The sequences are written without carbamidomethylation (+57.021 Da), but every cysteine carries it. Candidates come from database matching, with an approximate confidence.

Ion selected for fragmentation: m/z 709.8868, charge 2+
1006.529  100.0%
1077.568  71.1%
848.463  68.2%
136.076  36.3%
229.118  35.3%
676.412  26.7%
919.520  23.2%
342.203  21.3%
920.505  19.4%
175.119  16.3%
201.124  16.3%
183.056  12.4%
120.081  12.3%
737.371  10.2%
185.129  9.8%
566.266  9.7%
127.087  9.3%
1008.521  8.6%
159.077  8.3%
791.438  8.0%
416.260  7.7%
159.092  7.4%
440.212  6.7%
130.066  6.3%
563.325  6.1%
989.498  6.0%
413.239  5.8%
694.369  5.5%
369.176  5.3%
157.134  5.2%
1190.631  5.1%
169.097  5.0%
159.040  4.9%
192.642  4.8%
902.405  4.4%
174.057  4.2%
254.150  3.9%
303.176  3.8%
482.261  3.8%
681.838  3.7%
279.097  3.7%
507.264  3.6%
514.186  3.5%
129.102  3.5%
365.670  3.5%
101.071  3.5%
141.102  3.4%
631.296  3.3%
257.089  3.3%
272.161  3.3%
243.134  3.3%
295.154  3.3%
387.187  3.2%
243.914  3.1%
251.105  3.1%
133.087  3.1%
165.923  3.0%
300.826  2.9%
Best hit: LDIASAGDLFLQR [very strong]
Theoretical neutral mass: 1417.7565 Da
Error: +1.8 ppm
Cleavages seen: 10 of 12
Observed mass: 1417.759 Da
Labelled peaks:
101.07  imm Q
120.08  imm F
157.13  int. IA-CO
159.08  int. AS
175.12  y_1+
185.13  int. IA
201.12  a_2+
229.12  b_2+
254.15  int. IAS-H2O
272.16  int. IAS
303.18  y_2+
342.20  b_3+
387.19  int. DIAS
413.24  b_4+
416.26  y_3+
482.26  b_5-H2O+
563.33  y_4+
676.41  y_5+
791.44  y_6+
848.46  y_7+
989.50  y_9-NH3+
1006.53  y_9+
1077.57  y_10+

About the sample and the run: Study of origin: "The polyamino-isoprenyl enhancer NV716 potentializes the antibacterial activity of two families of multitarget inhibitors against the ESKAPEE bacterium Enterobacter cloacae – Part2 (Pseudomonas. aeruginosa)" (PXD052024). The specimen is from Pseudomonas aeruginosa BWHPSA046. Lysate (1 mg/mL) incubated with CyC32yne 200 µM or DMSO overnight; click reaction with desthiobiotin-PEG3-azide; acetone precipitation; streptavidin enrichment; in-gel trypsin digestion; nanoLC-MS/MS on Q Exactive Plus (HCD). Experimental condition: strain: PAO1; material: total cell lysate; extract: streptavidin enrichment of desthiobiotin-clicked proteins. Digestion enzyme: trypsin. Instrument for these spectra: Q Exactive Plus. Processing: isotope clusters collapsed and converted to charge 1; other peaks left as measured.